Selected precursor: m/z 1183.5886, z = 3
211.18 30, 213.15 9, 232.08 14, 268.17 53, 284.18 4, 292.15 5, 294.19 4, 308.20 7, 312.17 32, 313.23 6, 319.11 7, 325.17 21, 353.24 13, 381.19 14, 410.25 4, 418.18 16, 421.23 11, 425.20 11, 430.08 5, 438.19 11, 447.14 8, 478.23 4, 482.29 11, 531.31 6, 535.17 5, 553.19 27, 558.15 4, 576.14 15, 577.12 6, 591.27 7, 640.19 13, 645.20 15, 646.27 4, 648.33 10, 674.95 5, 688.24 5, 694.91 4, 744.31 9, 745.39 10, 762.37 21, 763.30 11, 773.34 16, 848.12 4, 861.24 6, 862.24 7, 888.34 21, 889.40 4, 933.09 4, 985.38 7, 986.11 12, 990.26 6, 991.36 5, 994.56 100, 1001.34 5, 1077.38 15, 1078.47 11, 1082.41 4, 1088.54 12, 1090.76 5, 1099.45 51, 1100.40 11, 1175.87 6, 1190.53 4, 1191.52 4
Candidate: DPVLGYVVEVEHADGLSTVYQSLSEVSVEQGDK (high)
Calculated mass: 3547.7206 Da
Mass error: +6.6 ppm
Explained intensity: 29%
Backbone bonds with an ion: 14 of 32
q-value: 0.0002
Protein: Stage II sporulation protein Q (spoIIQ, P71044)
Species: Bacillus subtilis
Measured neutral mass: 3547.744 Da
Residues the ladder does not order: D1-P2, V8-S22, S27-V28, G31-K33
Interpreted peaks:
211.18 30 "?", 213.15 9 "b2", 232.08 14 "?", 268.17 53 "?", 284.18 4 "a3", 292.15 5 "?", 294.19 4 "b3-18", 308.20 7 "?", 312.17 32 "b3", 313.23 6 "?", 319.11 7 "y3", 325.17 21 "?", 353.24 13 "?", 381.19 14 "?", 410.25 4 "?", 418.18 16 "?", 421.23 11 "?", 425.20 11 "b4", 430.08 5 "y4-17", 438.19 11 "?", 447.14 8 "y4", 478.23 4 "?", 482.29 11 "b5", 531.31 6 "?", 535.17 5 "?", 553.19 27 "?", 558.15 4 "y5-18", 576.14 15 "y5", 577.12 6 "y5 13C", 591.27 7 "?", 640.19 13 "?", 645.20 15 "b6", 646.27 4 "b6 13C", 648.33 10 "?", 674.95 5 "?", 688.24 5 "?", 694.91 4 "?", 744.31 9 "b7", 745.39 10 "y7-17", 762.37 21 "y7", 763.30 11 "y7 13C", 773.34 16 "?", 848.12 4 "?", 861.24 6 "y8", 862.24 7 "?", 888.34 21 "?", 889.40 4 "?", 933.09 4 "?", 985.38 7 "?", 986.11 12 "?", 990.26 6 "y9", 991.36 5 "?", 994.56 100 "?", 1001.34 5 "?", 1077.38 15 "y10", 1078.47 11 "y10 13C", 1082.41 4 "?", 1088.54 12 "?", 1090.76 5 "?", 1099.45 51 "?", 1100.40 11 "?", 1175.87 6 "?", 1190.53 4 "y11", 1191.52 4 "?"

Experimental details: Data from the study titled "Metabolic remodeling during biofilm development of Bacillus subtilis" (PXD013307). Sample source (organism): Bacillus subtilis subsp. subtilis NCIB 3610 = ATCC 6051 = DSM 10. Experimental condition: strain: NCIB 3610; material: pellicle biofilm cells; time: 32 h. enzyme=trypsin. Precursor fragmentation: HCD. Fragments were measured at unit resolution, so match them within 0.5 m/z.